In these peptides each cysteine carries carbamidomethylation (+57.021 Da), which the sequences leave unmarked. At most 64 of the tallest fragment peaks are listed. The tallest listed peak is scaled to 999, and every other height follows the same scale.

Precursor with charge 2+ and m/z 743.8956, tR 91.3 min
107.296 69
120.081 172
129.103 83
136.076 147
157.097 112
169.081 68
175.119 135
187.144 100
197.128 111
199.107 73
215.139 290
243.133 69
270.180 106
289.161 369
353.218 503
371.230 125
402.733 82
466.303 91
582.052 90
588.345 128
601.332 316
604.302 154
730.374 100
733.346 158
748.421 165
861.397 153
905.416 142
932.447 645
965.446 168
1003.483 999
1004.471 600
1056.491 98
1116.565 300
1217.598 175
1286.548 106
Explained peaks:
ion	m/z
y1	175.119
y2	289.161
y5	604.302
y6	733.346
y7	861.397
y8	932.447
y9	1003.483
y10	1116.565
y11	1217.598
b2	157.097
b3	270.180
b4	371.230
b4-H2O	353.218
b5-H2O	466.303
a2	129.103
int. IT-CO	187.144
int. IT-H2O	197.128
int. IT	215.139
int. EL	243.133
Top candidate: GVITIAAQELSDNR
P(correct): 0.99
Other contenders: none close
Formula: C62H107N19O23 | Monoisotopic mass: 1485.7787 Da | Mass error: -1.4 ppm | Bonds covered: 10 of 13 | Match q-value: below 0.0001 | From protein: Copine-2 (Cpne2, P59108) | Species: Mus musculus | Order not shown by the fragments: G1-V2, L10-D12

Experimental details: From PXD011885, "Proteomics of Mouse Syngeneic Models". Derived from Mus musculus. The enzyme used for digestion was trypsin. The spectra come from Q Exactive, and fragmentation was by HCD.